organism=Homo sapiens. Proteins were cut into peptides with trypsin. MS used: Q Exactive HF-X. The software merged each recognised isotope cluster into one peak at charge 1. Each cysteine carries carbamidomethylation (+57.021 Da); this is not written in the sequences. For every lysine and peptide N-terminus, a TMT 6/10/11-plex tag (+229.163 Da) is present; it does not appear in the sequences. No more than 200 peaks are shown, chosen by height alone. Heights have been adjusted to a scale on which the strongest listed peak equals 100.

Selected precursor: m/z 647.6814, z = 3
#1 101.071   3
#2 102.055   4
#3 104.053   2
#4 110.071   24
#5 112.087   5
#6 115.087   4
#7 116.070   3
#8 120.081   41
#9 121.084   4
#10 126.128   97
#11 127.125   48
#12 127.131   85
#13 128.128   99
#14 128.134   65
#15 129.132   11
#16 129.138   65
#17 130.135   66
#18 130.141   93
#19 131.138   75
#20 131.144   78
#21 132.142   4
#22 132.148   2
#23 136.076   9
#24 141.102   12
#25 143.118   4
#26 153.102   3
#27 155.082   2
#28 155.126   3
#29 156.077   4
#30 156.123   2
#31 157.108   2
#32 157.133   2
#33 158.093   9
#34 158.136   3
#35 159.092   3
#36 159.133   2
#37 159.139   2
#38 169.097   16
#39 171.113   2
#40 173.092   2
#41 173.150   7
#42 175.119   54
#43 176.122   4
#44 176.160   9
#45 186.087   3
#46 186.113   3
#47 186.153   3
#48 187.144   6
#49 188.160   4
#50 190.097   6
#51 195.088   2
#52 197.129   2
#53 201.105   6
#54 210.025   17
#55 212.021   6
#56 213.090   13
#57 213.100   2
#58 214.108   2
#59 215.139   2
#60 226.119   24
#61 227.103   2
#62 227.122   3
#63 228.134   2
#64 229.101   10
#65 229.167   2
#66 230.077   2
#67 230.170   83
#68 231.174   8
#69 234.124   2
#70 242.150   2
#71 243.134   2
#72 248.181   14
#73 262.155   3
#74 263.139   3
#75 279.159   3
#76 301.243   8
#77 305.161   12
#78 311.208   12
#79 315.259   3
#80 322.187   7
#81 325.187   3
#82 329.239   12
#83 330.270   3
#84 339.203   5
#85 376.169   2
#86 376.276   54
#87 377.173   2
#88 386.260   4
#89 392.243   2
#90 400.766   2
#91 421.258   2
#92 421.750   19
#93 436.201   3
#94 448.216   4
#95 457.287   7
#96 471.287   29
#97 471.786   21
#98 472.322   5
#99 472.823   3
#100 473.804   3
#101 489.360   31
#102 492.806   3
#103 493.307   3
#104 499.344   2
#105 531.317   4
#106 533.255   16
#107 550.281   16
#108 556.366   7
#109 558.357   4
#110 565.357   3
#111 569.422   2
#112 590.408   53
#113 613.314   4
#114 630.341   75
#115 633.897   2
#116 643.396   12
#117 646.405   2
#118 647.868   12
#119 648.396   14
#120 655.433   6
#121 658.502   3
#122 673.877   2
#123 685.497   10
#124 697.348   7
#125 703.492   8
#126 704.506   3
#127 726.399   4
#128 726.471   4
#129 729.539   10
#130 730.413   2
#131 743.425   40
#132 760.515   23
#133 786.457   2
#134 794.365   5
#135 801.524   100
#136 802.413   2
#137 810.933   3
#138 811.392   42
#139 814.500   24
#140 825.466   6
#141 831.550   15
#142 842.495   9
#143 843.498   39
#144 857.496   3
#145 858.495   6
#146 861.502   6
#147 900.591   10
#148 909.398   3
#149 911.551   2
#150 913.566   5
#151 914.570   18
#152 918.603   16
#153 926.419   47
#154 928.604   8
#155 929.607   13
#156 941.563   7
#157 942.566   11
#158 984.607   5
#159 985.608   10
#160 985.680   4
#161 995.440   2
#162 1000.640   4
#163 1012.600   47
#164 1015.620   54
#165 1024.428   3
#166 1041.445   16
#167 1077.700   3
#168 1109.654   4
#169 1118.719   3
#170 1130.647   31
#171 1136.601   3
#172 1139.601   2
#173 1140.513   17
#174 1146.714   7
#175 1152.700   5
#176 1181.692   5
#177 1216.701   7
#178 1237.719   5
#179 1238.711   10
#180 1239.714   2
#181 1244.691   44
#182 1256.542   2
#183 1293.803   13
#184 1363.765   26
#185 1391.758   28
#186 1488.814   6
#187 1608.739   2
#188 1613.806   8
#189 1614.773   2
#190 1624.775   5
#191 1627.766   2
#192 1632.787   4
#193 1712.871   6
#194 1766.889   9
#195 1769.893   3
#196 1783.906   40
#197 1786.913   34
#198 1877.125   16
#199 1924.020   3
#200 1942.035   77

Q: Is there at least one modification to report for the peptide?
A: Yes; deamidation on N5.

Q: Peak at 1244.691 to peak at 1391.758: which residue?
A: Observed 147.067, residue mass 147.068, matched to phenylalanine (F).

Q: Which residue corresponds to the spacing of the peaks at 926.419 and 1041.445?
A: The gap amounts to 115.026; the matching residue is asparagine (N) with deamidation at residue mass 115.027.

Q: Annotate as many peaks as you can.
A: 175.119 is y1+; 322.187 is y2+; 550.281 is y4+; 697.348 is y5+; 811.392 is y6+; 926.419 is y7+; 1041.445 is y8+; 1140.513 is y9+; 329.239 is b1+; 801.524 is b3+; 900.591 is b4+; 1015.620 is b5+; 1130.647 is b6+; 1244.691 is b7+; 1391.758 is b8+; 1488.814 is b9+; 157.108 is y1-H2O+; 158.093 is y1-NH3+; 305.161 is y2-NH3+; 436.201 is y3-NH3+; 533.255 is y4-NH3+; 794.365 is y6-NH3+; 909.398 is y7-NH3+; 1024.428 is y8-NH3+; 301.243 is a1+; 658.502 is a2+; 1216.701 is a7+; 1363.765 is a8+; 376.169 is int(FPM); 104.053 is immonium M; 112.087 is immonium R-NH3; 120.081 is immonium F; 230.170 is cleaved tag; 126.128 is reporter ion; 127.125 is reporter ion; 127.131 is reporter ion; 128.128 is reporter ion; 128.134 is reporter ion; 129.132 is reporter ion; 129.138 is reporter ion; 130.135 is reporter ion; 130.141 is reporter ion; 131.138 is reporter ion; 131.144 is reporter ion; 121.084 is immonium F isotope; 132.142 is reporter ion isotope; 132.148 is reporter ion isotope; 176.122 is y1+ isotope; 231.174 is cleaved tag isotope

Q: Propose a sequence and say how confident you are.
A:
1. VKDVN[+0.9840]DNFPMFR 0.99

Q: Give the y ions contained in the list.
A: y1, y2, y4, y5, y6, y7, y8 and y9.

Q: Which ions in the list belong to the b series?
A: b1, b3, b4, b5, b6, b7, b8 and b9.

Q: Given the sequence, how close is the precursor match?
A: Theoretical m/z 647.6817; mass error -0.4 ppm.

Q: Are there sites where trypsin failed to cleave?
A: The missed-cleavage count is 1, with no cut after K2.